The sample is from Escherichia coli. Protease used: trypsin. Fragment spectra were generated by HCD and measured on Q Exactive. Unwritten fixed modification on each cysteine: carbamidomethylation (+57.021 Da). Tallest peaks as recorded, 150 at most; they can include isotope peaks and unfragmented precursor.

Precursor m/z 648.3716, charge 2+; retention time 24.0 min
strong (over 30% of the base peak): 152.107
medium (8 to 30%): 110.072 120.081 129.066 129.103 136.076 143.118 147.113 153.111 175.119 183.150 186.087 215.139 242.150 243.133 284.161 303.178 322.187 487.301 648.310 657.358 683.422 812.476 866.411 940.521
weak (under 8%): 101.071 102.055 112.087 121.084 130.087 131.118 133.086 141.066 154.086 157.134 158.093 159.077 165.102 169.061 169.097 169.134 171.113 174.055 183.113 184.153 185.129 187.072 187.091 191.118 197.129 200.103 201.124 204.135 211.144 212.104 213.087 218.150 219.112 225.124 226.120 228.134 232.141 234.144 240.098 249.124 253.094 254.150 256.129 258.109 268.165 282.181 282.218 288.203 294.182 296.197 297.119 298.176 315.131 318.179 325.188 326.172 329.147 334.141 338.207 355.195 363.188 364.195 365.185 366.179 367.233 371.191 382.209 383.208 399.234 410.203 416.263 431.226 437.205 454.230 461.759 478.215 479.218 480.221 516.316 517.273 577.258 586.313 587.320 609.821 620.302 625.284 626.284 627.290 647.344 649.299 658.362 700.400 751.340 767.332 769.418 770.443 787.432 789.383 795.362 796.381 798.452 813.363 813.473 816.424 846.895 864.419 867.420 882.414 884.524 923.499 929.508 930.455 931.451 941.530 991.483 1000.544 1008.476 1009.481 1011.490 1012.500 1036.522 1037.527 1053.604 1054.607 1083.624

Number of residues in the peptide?
Length: 11 residues.

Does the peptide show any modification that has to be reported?
Yes. Present: crotonylation on K6.

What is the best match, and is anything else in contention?
- ELLQEK(cr)ALAGR, probability 99%

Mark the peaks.
m/z 101.071: imm Q
m/z 102.055: a1
m/z 112.087: imm R-NH3
m/z 158.093: y1-NH3
m/z 175.119: y1
m/z 215.139: a2
m/z 225.124: b2-H2O
m/z 232.141: y2
m/z 242.150: int. LAG
m/z 243.133: b2
m/z 303.178: y3
m/z 338.207: b3-H2O
m/z 371.191: int. LQE
m/z 399.234: y4-NH3
m/z 416.263: y4
m/z 454.230: int. QEK(cr)
m/z 461.759: y8-H2O++
m/z 487.301: y5
m/z 683.422: y6
m/z 923.499: y8-NH3
m/z 940.521: y8
m/z 941.530: y8 isotope
m/z 1053.604: y9
m/z 1054.607: y9 isotope